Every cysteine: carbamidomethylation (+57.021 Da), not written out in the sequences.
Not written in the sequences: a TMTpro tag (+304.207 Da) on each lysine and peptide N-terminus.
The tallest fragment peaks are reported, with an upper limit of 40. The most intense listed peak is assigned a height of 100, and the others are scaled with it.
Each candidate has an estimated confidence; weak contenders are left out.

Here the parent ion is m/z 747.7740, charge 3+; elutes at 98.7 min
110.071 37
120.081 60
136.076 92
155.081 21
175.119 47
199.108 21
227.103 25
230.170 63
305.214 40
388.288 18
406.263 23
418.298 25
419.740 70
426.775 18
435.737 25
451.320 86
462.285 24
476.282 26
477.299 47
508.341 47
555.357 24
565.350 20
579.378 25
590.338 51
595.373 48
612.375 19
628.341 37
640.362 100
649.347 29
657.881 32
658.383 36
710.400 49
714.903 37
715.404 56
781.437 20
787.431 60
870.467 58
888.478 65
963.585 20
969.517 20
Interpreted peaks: {"Imm-H": 110.071, "intact tag": 305.214, "b1": 418.298, "b5^2": 419.740, "y1": 451.320, "b6^2": 476.282, "b2": 555.357, "y2": 579.378, "b8^2": 590.338, "b3": 612.375, "y6": 963.585}
Leading candidate: LHGPEILDVPSTVQK 99%
Mods: only the fixed ones | Monoisotopic mass: 2240.3026 Da | Share of listed intensity explained: 26% | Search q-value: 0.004 | From protein: Fibronectin (FN1, P02751) | Protein's organism: Homo sapiens | Precursor neutral mass: 2240.300 Da | Residues the ladder does not order: P4-E5, L7-D8, P10-V13

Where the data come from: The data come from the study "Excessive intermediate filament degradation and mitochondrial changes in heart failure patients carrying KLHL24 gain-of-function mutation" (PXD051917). Biological source: Homo sapiens. The study asks how a gain-of-function mutation in the ubiquitin ligase adaptor KLHL24 causes heart failure. It compares patient-derived induced pluripotent stem cell cardiomyocytes carrying the mutation with gene-repaired isogenic controls by TMT proteomics, and patient left ventricle tissue with control tissue by label-free proteomics. The proteins were cleaved with trypsin. Fragmentation: HCD; instrument: Orbitrap Exploris 480.